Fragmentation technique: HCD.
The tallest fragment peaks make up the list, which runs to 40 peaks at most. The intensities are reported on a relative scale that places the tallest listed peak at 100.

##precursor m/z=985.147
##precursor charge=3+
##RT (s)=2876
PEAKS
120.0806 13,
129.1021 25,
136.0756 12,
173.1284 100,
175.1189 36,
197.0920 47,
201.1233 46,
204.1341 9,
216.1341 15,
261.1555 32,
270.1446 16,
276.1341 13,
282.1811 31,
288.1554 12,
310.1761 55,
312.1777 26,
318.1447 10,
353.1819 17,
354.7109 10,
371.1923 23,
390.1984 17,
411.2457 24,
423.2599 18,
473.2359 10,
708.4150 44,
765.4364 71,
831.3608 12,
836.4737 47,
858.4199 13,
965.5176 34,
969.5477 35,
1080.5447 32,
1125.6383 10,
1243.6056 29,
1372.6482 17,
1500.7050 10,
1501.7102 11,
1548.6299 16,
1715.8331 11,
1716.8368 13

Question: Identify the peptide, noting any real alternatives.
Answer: SLSTFQQM[+15.9949]WISKQEYDEAGPSIVHR [99%]

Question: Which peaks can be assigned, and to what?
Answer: {"a(2)": 173.13, "y(7)": 765.44, "y(8)": 836.47, "b(2)": 201.12, "y(6)": 708.42, "y(1)": 175.12, "y(9)": 965.52, "y(10)": 1080.54, "y(11)": 1243.61, "y(2)": 312.18, "y(3)": 411.25, "b(4)-H2O": 371.19, "y(12)": 1372.65, "b(3)-H2O": 270.14, "int. SK": 216.13, "F immonium": 120.08, "y(15)+i": 1716.84, "y(15)(2+)": 858.42, "int. FQ": 276.13, "Y immonium": 136.08, "b(3)": 288.16, "y(15)": 1715.83, "y(13)+i": 1501.71, "y(6)(2+)": 354.71, "y(13)": 1500.71, "int. SKQE": 473.24}

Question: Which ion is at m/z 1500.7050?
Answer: For m/z 1500.7050, the assignment is y(13): the last 13 residues (QEYDEAGPSIVHR), charge 1+.

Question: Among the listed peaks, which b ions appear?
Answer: b2 and b3.